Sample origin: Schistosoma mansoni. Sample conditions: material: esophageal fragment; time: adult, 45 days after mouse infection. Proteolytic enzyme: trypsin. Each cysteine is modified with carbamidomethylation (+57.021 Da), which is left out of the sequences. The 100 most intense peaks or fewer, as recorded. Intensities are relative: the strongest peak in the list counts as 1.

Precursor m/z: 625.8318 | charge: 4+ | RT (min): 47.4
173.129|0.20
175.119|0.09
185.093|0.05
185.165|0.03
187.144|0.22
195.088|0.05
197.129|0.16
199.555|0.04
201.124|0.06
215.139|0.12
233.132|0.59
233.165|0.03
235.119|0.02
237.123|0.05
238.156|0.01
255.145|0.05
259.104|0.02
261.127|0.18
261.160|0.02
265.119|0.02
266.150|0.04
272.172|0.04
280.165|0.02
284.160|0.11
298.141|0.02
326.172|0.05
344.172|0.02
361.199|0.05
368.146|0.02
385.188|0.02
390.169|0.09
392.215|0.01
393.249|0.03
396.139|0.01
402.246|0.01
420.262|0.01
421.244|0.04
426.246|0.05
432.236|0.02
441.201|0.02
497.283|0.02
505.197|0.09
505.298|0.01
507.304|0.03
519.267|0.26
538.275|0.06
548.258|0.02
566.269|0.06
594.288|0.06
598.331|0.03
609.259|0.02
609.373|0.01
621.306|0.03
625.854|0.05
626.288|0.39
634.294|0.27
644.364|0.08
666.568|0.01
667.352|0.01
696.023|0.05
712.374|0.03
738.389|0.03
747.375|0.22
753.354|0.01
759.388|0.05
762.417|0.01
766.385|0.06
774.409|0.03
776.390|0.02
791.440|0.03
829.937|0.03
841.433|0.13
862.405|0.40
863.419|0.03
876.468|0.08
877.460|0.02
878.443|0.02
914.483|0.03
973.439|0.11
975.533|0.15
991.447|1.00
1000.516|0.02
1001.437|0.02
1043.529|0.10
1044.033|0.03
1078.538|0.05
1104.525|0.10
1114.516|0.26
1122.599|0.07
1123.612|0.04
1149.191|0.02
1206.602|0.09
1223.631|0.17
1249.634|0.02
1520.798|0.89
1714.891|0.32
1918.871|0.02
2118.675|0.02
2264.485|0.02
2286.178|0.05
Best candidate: LTSLSGNLGHPSIPERPGNIGMPR
P(correct): 90%
Modified residues: none | Formula: C107H178N34O33S | Monoisotopic mass: 2499.3016 Da | Explained intensity: 30% | Bonds covered: 10 of 23 | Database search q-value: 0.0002 | Observed mass: 2499.298 Da | Order taken from the database: L1-T2, S3-L4, S5-N7, G9-H10, S12-I13, P14-R16, P17-M22
Ion assignments: 175.119: y1, 272.172: y2, 841.433: y8, 1223.631: y11, 712.374: y13++, 1520.798: y14, 1714.891: y16, 914.483: y17++, 1043.529: y20++, 696.023: y20+++, 2286.178: y22, 215.139: b2, 255.145: y2-NH3, 1206.602: y11-NH3, 197.129: b2-H2O, 284.160: b3-H2O, 187.144: a2, 259.104: int. SGN, 1044.033: y20++ 13C
Probable second peptide in the scan: KFVEEILSASK, charge 2, m/z 625.85; its peaks: 392.215: y4, 505.298: y5, 876.468: y8, 975.533: y9, 1122.599: y10